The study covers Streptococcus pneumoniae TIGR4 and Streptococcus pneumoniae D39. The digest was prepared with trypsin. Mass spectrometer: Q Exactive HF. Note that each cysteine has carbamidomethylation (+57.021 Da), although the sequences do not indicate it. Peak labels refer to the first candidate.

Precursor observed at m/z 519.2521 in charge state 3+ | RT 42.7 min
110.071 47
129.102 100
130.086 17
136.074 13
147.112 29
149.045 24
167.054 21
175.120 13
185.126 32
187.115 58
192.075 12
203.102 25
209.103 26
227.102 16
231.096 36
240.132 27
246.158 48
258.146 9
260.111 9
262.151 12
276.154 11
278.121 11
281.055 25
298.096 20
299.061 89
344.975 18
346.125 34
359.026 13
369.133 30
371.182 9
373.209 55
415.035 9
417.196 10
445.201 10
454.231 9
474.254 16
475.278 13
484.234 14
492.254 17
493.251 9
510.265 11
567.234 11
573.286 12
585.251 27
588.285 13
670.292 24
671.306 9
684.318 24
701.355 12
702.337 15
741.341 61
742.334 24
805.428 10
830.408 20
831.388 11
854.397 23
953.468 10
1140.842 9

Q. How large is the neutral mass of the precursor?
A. Using (m/z − 1.00728) × 3, the mass is 1554.734 Da.

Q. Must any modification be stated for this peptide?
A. No modifications to list.

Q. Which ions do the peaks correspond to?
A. 129.102: y1-H2O, 741.341: y6, 373.209: y3, 110.071: imm H, 346.125: internal TED, 369.133: internal ACH, 147.112: y1, 585.251: b5-H2O, 240.132: b2-H2O, 670.292: y5, 684.318: b6-H2O, 130.086: y1-NH3, 492.254: y4-H2O, 702.337: b6, 510.265: y4, 276.154: y2, 953.468: y8, 258.146: b2

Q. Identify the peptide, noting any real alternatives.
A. EKTEDVIACHPEK
Est. probability: 0.99
Lower-ranked matches: none close

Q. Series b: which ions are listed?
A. b2 and b6.

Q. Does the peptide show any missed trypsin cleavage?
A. 1 altogether: after K2.

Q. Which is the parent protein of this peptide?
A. 6-phosphogluconate dehydrogenase, decarboxylating (gnd, A0A0H2ZLA5, Streptococcus pneumoniae), residues 37 to 49.